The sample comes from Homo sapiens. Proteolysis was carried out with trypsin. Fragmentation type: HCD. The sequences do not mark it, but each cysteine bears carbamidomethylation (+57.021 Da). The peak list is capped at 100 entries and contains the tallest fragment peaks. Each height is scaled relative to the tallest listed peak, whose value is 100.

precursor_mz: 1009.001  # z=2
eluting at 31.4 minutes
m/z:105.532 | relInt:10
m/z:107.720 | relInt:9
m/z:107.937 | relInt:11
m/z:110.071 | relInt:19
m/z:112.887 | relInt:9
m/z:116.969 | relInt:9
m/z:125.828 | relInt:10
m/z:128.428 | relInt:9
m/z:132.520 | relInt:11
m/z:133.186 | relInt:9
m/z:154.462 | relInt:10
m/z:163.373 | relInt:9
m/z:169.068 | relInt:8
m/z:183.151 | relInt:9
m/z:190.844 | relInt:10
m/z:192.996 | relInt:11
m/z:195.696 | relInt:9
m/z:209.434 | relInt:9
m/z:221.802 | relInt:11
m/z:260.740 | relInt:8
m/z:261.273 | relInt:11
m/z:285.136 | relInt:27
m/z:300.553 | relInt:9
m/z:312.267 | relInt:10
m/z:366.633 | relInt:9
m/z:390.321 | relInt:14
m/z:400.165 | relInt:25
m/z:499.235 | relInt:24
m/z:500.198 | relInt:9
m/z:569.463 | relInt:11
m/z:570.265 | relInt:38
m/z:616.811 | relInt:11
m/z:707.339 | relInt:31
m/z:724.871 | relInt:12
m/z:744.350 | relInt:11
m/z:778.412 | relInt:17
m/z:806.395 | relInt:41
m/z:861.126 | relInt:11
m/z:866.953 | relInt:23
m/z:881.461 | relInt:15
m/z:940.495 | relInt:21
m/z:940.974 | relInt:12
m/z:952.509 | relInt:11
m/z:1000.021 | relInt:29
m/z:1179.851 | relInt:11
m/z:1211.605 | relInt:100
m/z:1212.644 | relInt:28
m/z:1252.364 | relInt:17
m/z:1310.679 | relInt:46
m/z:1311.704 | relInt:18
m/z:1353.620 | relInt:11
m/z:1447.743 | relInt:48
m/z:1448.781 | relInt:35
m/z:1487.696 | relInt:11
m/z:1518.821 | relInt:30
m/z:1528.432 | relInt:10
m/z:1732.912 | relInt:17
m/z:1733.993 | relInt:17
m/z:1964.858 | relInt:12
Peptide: HFDVAHVSTAATSNFSAVR, strong, 90%
Calculated monoisotopic mass: 2015.9813 Da
Matched intensity: 43%
Bond coverage: 8 of 18
Organism: Homo sapiens
Precursor neutral mass: 2015.987 Da
Order not fixed by the main ion series: H1-F2, S8-A10, T12-R19
Annotated peaks: 1211.605 (y12); 1447.743 (y14); 1310.679 (y13); 806.395 (b7); 570.265 (b5); 707.339 (b6); 285.136 (b2); 400.165 (b3); 499.235 (b4); 866.953 (y17^2); 110.071 (imm. H); 881.461 (y8); 952.509 (y9)